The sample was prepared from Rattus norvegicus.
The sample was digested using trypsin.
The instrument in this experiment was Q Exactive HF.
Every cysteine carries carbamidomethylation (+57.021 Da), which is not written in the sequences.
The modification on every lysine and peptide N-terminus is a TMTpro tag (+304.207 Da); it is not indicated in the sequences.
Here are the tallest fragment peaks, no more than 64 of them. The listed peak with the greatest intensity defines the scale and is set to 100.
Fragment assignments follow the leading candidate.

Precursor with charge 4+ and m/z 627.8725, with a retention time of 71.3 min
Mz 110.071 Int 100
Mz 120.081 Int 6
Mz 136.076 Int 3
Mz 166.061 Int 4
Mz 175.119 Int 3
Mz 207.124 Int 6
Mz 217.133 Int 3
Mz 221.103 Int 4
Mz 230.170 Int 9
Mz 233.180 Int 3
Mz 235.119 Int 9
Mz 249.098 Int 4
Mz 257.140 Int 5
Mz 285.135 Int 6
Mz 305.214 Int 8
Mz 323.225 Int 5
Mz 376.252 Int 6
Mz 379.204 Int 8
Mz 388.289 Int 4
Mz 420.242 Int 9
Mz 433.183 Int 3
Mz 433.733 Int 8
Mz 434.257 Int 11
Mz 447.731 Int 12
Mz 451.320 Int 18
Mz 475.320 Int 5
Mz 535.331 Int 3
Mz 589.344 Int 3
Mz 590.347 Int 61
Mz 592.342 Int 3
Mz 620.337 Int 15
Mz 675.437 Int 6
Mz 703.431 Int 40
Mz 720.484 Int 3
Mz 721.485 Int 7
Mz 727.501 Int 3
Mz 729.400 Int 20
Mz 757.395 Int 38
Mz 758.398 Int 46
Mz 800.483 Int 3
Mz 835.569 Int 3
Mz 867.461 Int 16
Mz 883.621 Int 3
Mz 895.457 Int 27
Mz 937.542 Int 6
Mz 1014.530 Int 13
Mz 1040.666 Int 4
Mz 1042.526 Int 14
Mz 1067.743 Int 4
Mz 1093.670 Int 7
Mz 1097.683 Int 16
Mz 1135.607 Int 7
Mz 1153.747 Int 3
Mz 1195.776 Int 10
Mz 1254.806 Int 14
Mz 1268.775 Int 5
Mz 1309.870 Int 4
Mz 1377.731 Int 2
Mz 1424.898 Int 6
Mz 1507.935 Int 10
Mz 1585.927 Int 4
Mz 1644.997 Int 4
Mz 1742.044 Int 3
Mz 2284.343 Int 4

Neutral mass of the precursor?
M = (m/z − 1.00728) × 4 = 2507.461 Da.

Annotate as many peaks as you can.
451.320 (y1), 883.621 (y2), 1067.743 (y4), 1309.870 (y6), 1424.898 (y7), 376.252 (b1), 475.320 (b2), 590.347 (b3), 703.431 (b4), 800.483 (b5), 937.542 (b6), 1507.935 (y8-CH4SO), 1644.997 (y9-CH4SO), 1742.044 (y10-CH4SO), 1135.607 (b8-CH4SO), 1377.731 (b10-CH4SO), 675.437 (a4), 110.071 (Imm-H), 305.214 (whole tag)

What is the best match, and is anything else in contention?
AVDIPHM(ox)DIEALKK - 0.99

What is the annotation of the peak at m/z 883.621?
The signal at m/z 883.621 is annotated y2: the last 2 residues (KK), charge 1+.

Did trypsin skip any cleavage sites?
Missed after K13; count 1.

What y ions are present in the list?
y1, y2, y4, y6 and y7.

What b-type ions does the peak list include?
b1, b2, b3, b4, b5 and b6.